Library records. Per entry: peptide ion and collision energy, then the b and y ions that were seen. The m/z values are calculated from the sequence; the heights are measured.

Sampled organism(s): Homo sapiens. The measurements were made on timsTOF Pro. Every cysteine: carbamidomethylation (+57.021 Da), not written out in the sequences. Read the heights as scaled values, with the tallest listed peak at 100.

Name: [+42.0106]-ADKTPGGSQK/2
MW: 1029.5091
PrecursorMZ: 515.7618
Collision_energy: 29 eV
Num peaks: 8
419.225 20 y4+
458.225 65 b4+
476.246 100 y5+
555.277 20 b5+
573.299 60 y6+
669.320 62 b7+
674.347 20 y7+
802.442 33 y8+

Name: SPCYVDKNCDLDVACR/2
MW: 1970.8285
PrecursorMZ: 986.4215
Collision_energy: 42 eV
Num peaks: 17
335.150 8 y2+
345.123 18 b3+
406.187 40 y3+
505.255 40 y4+
508.186 84 b4+
607.254 100 b5+
620.282 18 y5+
722.281 83 b6+
733.366 28 y6+
848.393 22 y7+
850.376 26 b7+
1008.424 42 y8+
1122.467 38 y9+
1239.477 25 b10+
1250.562 21 y10+
1365.589 22 y11+
1467.588 8 b12+

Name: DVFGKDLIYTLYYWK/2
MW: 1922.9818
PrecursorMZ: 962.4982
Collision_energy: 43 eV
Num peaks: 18
333.192 96 y2+
362.171 83 b3+
419.193 13 b4+
496.255 99 y3+
547.287 56 b5+
659.319 58 y4+
662.314 64 b6+
772.403 14 y5+
775.398 100 b7+
873.451 68 y6+
888.483 65 b8+
1036.514 13 y7+
1051.546 52 b9+
1149.598 79 y8+
1262.682 91 y9+
1265.678 13 b11+
1377.709 73 y10+
1562.825 62 y12+

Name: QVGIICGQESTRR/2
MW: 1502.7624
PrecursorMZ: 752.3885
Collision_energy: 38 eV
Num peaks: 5
285.156 27 b3+
398.240 22 b4+
519.300 100 y4+
833.422 43 y7+
1106.537 22 y9+

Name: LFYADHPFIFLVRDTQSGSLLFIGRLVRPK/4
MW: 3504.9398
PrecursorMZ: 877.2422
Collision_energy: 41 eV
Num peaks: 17
244.166 67 y2+
261.160 100 b2+
413.275 85 y7++
424.223 36 b3+
495.260 60 b4+
543.351 76 y9++
599.893 45 y10++
610.287 34 b5+
612.419 60 y5+
728.462 98 y13++
747.346 37 b6+
771.978 52 y14++
836.007 60 y15++
886.531 84 y16++
944.044 91 y17++
1128.171 34 y20++
1154.592 94 b20++

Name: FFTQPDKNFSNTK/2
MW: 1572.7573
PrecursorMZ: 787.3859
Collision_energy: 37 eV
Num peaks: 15
248.160 29 y2+
295.144 97 b2+
362.203 35 y3+
396.192 100 b3+
449.235 76 y4+
524.250 41 b4+
596.304 80 y5+
710.347 14 y6+
736.330 13 b6+
838.442 23 y7+
953.469 40 y8+
1050.521 47 y9+
1125.536 35 b9+
1326.611 12 b11+
1427.659 13 b12+

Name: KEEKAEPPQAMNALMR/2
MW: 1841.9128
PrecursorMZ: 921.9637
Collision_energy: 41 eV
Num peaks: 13
387.187 100 b3+
419.243 54 y3+
515.282 56 b4+
586.320 68 b5+
604.324 23 y5+
715.362 76 b6+
806.401 50 y7+
812.415 31 b7+
909.468 47 b8+
1031.512 37 y9+
1128.565 69 y10+
1257.608 11 y11+
1456.740 22 y13+

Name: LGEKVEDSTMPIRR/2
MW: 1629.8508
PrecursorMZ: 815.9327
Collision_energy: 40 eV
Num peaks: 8
300.155 51 b3+
428.250 31 b4+
527.319 69 b5+
541.357 100 y4+
656.361 67 b6+
771.388 57 b7+
860.477 14 y7+
975.504 31 y8+

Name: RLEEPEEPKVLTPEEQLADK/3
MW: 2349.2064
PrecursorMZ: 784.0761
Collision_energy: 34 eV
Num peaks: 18
262.140 52 y2+
442.211 37 b7++
446.261 43 y4+
465.232 100 y8++
528.278 18 b4+
574.320 39 y5+
604.320 57 b10++
660.862 55 b11++
703.362 8 y6+
734.406 56 y13++
754.373 32 b6+
832.405 11 y7+
883.416 8 b7+
888.954 9 b15++
911.975 46 y16++
929.457 8 y8+
1030.505 8 y9+
1102.558 32 b19++

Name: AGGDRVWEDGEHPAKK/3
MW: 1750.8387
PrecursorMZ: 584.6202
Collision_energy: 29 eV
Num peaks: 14
383.714 82 y7++
443.298 62 y4+
556.284 78 b6+
580.357 39 y5+
648.323 23 y11++
655.281 33 b12++
766.421 52 y7+
803.374 96 b15++
812.397 16 y14++
840.908 100 y15++
871.406 34 b8+
881.448 11 y8+
986.433 37 b9+
1172.497 28 b11+

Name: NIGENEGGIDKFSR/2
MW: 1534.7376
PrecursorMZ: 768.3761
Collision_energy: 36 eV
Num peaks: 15
228.134 29 b2+
409.219 98 y3+
414.198 100 b4+
537.314 46 y4+
652.341 76 y5+
657.284 70 b6+
714.305 12 b7+
765.425 29 y6+
822.447 63 y7+
879.468 45 y8+
884.411 23 b9+
999.438 27 b10+
1008.511 25 y9+
1122.554 25 y10+
1308.618 60 y12+

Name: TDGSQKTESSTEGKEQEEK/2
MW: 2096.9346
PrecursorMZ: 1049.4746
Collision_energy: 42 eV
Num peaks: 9
274.103 71 b3+
533.257 100 y4+
617.289 59 b6+
662.299 47 y5+
847.379 62 b8+
847.416 79 y7+
1164.538 17 y10+
1251.570 57 y11+
1481.660 19 y13+